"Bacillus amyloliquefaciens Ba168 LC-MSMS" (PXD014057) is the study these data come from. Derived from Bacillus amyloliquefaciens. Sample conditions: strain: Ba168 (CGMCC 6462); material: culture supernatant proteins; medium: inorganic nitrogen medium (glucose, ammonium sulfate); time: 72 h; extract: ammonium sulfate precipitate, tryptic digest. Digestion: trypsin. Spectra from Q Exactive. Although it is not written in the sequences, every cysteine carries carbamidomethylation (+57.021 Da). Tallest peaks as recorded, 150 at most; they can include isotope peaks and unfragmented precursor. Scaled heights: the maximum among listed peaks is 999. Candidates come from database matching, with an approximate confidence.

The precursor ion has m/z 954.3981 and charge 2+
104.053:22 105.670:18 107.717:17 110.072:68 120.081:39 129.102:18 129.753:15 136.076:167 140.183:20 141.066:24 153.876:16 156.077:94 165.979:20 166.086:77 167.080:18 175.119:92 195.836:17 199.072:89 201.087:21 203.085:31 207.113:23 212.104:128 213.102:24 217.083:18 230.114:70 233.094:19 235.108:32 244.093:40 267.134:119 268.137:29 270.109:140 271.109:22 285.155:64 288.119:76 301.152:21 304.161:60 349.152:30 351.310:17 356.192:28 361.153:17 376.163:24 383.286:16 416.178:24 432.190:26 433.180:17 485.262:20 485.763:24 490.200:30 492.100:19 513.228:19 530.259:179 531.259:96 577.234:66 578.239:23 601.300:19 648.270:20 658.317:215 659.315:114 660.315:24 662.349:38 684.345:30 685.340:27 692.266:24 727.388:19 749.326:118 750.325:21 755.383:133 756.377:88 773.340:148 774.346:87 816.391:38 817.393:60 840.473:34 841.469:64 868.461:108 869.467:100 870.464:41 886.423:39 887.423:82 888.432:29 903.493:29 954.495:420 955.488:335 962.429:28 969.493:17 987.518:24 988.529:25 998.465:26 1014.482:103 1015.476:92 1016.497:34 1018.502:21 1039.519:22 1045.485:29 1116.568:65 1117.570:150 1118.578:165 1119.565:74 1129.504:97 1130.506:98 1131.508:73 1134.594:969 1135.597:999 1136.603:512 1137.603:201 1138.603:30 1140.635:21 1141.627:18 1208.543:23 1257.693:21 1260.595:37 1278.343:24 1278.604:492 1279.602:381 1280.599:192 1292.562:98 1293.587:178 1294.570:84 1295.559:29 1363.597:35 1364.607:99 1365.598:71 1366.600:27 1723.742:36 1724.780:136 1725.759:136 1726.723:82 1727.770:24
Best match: DTAYANYM(+15.99)NVTASNYGH
Assignment confidence: probable
Not ruled out: none close
Modified residues: oxidation on M8
Formula: C81H114N22O30S
Error: +1.3 ppm
Intensity explained: 10%
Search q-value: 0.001
Measured neutral mass: 1906.782 Da
Peptide ends: one end was not made by the enzyme
Residues the ladder does not order: D1-T2, Y4-M8, N9-V10
Ions assigned: 156.077 (y1), 213.102 (y2), 376.163 (y3), 490.200 (y4), 577.234 (y5), 648.270 (y6), 749.326 (y7), 962.429 (y9), 217.083 (b2), 288.119 (b3), 416.178 (y8-NH3++), 199.072 (b2-H2O), 270.109 (b3-H2O), 433.180 (b4-H2O), 104.053 (M immonium), 110.072 (H immonium), 136.076 (Y immonium), 271.109 (b3-H2O 13C), 578.239 (y5 13C), 750.325 (y7 13C)